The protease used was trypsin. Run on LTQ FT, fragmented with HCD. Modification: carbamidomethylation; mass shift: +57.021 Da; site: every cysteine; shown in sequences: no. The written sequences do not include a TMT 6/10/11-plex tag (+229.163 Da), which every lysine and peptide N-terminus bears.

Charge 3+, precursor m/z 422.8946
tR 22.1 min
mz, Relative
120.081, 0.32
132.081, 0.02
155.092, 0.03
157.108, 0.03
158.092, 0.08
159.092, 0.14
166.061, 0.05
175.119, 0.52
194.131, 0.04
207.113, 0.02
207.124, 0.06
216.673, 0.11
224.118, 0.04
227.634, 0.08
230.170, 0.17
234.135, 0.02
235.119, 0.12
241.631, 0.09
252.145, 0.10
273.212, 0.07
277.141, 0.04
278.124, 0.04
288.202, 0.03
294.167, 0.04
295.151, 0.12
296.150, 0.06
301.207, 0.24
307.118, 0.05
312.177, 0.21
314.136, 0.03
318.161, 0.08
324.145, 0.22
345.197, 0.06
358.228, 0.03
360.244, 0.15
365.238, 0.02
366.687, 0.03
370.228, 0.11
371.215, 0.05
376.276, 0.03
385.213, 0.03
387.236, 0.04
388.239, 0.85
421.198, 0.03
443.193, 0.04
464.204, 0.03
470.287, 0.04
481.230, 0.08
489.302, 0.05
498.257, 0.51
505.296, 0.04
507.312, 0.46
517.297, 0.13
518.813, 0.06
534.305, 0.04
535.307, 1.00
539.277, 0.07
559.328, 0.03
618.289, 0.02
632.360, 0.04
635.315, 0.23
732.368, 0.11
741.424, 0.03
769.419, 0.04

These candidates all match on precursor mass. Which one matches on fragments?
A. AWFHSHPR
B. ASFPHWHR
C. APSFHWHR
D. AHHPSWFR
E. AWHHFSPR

B, i.e. ASFPHWHR.

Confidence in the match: high, 99%
Matched peaks:
120.08	imm F
157.11	y1-18
158.09	y1-17
159.09	imm W
175.12	y1
207.12	internal PH-28
230.17	cleaved tag
235.12	internal PH
273.21	a1
294.17	y2-18
295.15	y2-17
296.15	internal HW-28
301.21	b1
312.18	y2
318.16	y4^2
324.15	internal HW
360.24	a2
366.69	y5^2
370.23	b2-18
385.21	b5^2
388.24	b2
421.20	internal PHW
481.23	y3-17
498.26	y3
507.31	a3
517.30	b3-18
535.31	b3
618.29	y4-17
632.36	b4
635.32	y4
732.37	y5
741.42	a5
769.42	b5